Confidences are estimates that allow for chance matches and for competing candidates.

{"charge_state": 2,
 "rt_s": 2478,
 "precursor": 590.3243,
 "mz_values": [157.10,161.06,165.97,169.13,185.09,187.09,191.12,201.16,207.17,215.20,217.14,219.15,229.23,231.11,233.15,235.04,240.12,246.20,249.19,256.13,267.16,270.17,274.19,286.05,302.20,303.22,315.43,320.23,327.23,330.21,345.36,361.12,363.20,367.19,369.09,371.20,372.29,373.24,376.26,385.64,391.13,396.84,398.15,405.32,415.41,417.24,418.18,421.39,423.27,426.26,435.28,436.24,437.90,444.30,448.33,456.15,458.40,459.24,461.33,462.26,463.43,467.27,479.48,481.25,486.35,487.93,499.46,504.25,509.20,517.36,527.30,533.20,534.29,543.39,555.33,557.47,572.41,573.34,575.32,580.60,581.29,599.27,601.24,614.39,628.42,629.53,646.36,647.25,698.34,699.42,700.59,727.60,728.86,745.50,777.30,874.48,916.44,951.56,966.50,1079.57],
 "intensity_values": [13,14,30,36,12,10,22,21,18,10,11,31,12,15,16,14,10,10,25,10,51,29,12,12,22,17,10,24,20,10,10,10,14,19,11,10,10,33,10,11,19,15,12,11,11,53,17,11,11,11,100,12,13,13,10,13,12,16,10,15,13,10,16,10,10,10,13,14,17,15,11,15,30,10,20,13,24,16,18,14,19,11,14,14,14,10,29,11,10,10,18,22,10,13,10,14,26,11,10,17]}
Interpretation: AFTAIAAVPATF (confidence 99%)
Matched intensity: 36%
Cleavages seen: 9 of 11
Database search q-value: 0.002
Neutral mass: 1178.634 Da
Specificity: one end was not made by the enzyme
Order not fixed by the main ion series: A1-F2, P9-A10
Annotation:
- y1, 165.97
- y2, 267.16
- y4, 435.28
- y5, 534.29
- b2, 219.15
- b3, 320.23
- b4, 391.13
- b5, 504.25
- b6, 575.32
- b7, 646.36
- b8, 745.50
- y4-H2O, 417.24
- b2-H2O, 201.16
- b3-H2O, 302.20
- b4-H2O, 373.24
- b5-H2O, 486.35
- a2, 191.12
- a4, 363.20
- p-H2O^2, 581.29
- y4-H2O isotope, 418.18
- y4 isotope, 436.24
- b7 isotope, 647.25

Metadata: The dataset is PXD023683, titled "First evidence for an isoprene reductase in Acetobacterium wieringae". Recorded for this sample: organism: enrichment culture (Acetobacterium wieringae and Comamonas sp.); material: cells; medium: H2/bicarbonate minimal medium; treatment: no isoprene; time: 10 days. Enzyme used for proteolysis: trypsin. Note that the data were acquired on Orbitrap Fusion Lumos with HCD fragmentation. MS2 resolution: low (0.5 m/z tolerance).